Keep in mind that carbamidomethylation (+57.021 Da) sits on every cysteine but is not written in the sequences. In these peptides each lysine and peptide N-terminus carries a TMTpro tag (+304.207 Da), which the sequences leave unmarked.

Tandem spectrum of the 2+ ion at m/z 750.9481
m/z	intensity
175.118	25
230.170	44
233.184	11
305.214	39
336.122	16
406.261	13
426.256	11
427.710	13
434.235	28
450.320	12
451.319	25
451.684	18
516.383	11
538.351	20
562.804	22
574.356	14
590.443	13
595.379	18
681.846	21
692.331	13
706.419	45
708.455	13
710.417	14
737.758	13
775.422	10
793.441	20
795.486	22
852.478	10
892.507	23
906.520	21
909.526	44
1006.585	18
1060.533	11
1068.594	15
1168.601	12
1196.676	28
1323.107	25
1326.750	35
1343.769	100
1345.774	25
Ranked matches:
* TSVNSLGSK, 0.99
Molecular formula: C52[13C]14H115N13[15N]4O21
Calculated monoisotopic mass: 1499.8805 Da
Mass error: +0.8 ppm
Matched intensity: 32%
Bond coverage: 7 of 8
Protein: Endonuclease domain-containing 1 protein (ENDOD1, O94919)
Residues: 119-127
Fragment matches: 305.214 intact tag | 406.261 b1 | 451.319 y1 | 538.351 y2 | 574.356 b3-H2O | 595.379 y3 | 708.455 y4 | 775.422 b5-H2O | 793.441 b5 | 795.486 y5 | 892.507 y6-NH3 | 906.520 b6 | 909.526 y6

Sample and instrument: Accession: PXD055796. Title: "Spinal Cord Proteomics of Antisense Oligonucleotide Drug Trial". The origin of the sample is Homo sapiens. Digestion: trypsin. Fragmentation: HCD; instrument: Orbitrap Astral.